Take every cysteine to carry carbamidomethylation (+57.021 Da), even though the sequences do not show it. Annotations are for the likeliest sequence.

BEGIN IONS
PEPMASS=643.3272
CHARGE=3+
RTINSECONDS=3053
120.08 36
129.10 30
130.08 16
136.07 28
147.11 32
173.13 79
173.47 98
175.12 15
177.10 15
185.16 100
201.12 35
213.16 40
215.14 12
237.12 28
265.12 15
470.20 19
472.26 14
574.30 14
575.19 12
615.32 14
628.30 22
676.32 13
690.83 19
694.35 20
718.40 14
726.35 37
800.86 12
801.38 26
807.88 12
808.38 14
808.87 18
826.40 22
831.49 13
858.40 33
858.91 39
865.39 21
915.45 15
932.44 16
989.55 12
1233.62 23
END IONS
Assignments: 185.16 [a2] | 213.16 [b2] | 858.91 [y15++ isotope] | 726.35 [y13++] | 858.40 [y15++] | 147.11 [y1] | 129.10 [y1-H2O] | 136.07 [immonium Y] | 1233.62 [y11] | 826.40 [y15-CH4SO++] | 694.35 [y13-CH4SO++] | 690.83 [y12++] | 808.87 [y14++ 2nd isotope] | 130.08 [y1-NH3] | 718.40 [y6] | 808.38 [y14++ isotope] | 831.49 [y7] | 989.55 [y9] | 807.88 [y14++]
First choice: VLTYAM[+15.9949]EDSAINKDTLK (confident)
Mods: oxidation on M6; Theoretical neutral mass: 1926.9608 Da; Error: -0.6 ppm; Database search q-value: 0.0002; Taxon: Labeo rohita

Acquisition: The sample was taken from Labeo rohita. The proteins had been digested by trypsin. These are HCD spectra acquired on Orbitrap Fusion.